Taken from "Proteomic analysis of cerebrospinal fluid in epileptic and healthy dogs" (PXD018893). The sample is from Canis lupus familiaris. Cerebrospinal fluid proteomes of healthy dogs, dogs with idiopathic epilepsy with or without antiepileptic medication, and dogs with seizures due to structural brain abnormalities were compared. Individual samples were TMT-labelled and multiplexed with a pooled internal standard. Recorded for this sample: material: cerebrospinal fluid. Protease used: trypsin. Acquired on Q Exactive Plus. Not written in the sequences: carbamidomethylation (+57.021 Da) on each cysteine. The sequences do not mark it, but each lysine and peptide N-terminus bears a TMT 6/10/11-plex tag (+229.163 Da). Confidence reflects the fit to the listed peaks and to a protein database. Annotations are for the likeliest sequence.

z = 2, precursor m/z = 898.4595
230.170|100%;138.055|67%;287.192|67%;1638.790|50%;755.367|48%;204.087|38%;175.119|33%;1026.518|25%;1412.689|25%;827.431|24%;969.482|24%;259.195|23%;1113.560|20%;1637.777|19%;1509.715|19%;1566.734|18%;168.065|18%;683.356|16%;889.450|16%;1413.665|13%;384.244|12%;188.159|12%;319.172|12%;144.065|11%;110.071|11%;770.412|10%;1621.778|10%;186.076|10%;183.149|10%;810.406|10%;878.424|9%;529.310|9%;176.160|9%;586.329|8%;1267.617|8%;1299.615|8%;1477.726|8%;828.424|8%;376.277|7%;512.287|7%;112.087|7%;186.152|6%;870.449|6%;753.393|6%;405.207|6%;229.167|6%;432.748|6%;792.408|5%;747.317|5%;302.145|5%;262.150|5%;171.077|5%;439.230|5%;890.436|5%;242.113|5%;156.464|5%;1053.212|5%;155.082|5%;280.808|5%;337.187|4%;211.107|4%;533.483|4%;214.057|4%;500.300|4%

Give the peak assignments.
175.119 -> y1+, 262.150 -> y2+, 319.172 -> y3+, 529.310 -> y5+, 586.329 -> y6+, 770.412 -> y8+, 827.431 -> y9+, 1113.560 -> y13+, 1299.615 -> y15+, 1412.689 -> y16+, 1509.715 -> y17+, 755.367 -> y17++, 287.192 -> b1+, 384.244 -> b2+, 683.356 -> b5+, 969.482 -> b9+, 1026.518 -> b10+, 1267.617 -> b13+, 1477.726 -> b15+, 1621.778 -> b17+, 302.145 -> y3-NH3+, 512.287 -> y5-NH3+, 753.393 -> y8-NH3+, 810.406 -> y9-NH3+, 259.195 -> a1+, 889.450 -> parent-H2O++, 155.082 -> int(GP), 171.077 -> int(P(ox)G), 211.107 -> int(PP(ox)), 242.113 -> int(GPS), 112.087 -> imm(R-NH3), 230.170 -> intact tag

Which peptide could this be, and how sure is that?
1. GPP(ox)GESGAAGPSGPIGSR (high)